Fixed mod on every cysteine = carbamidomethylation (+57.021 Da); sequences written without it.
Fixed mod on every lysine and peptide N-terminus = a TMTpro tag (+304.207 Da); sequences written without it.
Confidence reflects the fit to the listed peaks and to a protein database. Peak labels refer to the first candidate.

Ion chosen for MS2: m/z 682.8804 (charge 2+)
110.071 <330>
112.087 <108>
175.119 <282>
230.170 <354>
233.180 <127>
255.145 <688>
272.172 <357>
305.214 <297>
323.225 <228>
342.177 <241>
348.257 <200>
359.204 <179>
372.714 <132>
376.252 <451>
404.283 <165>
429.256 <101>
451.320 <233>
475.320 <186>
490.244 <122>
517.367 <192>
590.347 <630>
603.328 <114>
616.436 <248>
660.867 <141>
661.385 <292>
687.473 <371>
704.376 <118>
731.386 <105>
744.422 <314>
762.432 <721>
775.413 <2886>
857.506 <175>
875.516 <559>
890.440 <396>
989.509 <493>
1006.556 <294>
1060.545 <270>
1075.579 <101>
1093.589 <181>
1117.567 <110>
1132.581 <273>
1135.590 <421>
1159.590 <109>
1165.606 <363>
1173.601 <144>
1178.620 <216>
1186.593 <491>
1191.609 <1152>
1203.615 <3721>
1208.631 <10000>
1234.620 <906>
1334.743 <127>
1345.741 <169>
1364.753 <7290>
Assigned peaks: 175.119 -> y1 +R, 272.172 -> y2 +P, 359.204 -> y3 +S, 490.244 -> y4 +M, 603.328 -> y5 +L, 704.376 -> y6 +T, 775.413 -> y7 +A, 890.440 -> y8 +D, 989.509 -> y9 +V, 376.252 -> b1 +A, 475.320 -> b2 +V, 590.347 -> b3 +D, 661.385 -> b4 +A, 762.432 -> b5 +T, 875.516 -> b6 +L, 1006.556 -> b7 +M, 1093.589 -> b8 +S, 255.145 -> y2-NH3, 342.177 -> y3-NH3, 744.422 -> b5-H2O, 857.506 -> b6-H2O, 1075.579 -> b8-H2O, 348.257 -> a1, 1364.753 -> p, 112.087 -> Imm-R-NH3, 305.214 -> tag ion
Top hit: AVDATLMSPR [firm]
Chemical formula: C52[13C]7H102N14[15N]2O18S
Precursor mass error: +0.6 ppm
Matched intensity: 45%
Bonds covered: 9 of 9
Protein match: Teneurin-2 (Tenm2, Q9R1K2)
Location: 1350-1359
Precursor neutral mass: 1363.746 Da

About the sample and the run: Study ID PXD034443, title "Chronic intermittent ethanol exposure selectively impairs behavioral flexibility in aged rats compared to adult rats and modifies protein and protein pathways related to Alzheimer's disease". Sampled organism(s): Rattus norvegicus. Conditions of this sample: material: hippocampus; time: young adult (8 weeks old at start); tmt mix: ethanol gavage and water gavage rats; fraction: 2. Digestion protease: trypsin. Acquired on Q Exactive HF.